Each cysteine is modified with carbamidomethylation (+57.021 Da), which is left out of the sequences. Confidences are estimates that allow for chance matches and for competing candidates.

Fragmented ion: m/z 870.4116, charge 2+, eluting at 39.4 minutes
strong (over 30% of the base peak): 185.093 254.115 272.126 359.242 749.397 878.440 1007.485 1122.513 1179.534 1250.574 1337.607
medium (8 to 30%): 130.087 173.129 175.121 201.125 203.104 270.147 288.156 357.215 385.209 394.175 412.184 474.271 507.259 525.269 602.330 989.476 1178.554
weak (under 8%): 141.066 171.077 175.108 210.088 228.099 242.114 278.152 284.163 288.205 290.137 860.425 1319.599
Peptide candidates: {"TTSISAGN(+0.98)EEFQDAIR": "high"}
Organism: Homo sapiens
Precursor neutral mass: 1738.809 Da
Order taken from the database: none
Fragment ions: 175.121 [y1] | 288.205 [y2] | 359.242 [y3] | 474.271 [y4] | 602.330 [y5] | 749.397 [y6] | 878.440 [y7] | 1007.485 [y8] | 1122.513 [y9] | 1179.534 [y10] | 1250.574 [y11] | 1337.607 [y12] | 203.104 [b2] | 290.137 [b3] | 860.425 [y7-H2O] | 989.476 [y8-H2O] | 1319.599 [y12-H2O] | 185.093 [b2-H2O] | 272.126 [b3-H2O] | 385.209 [b4-H2O] | 175.108 [a2] | 173.129 [int(SI-CO)] | 201.125 [int(SI)] | 270.147 [int(SIS-H2O)] | 288.156 [int(SIS)]

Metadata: Source organism: Homo sapiens. Digestion: trypsin. Ion dissociation was performed by HCD.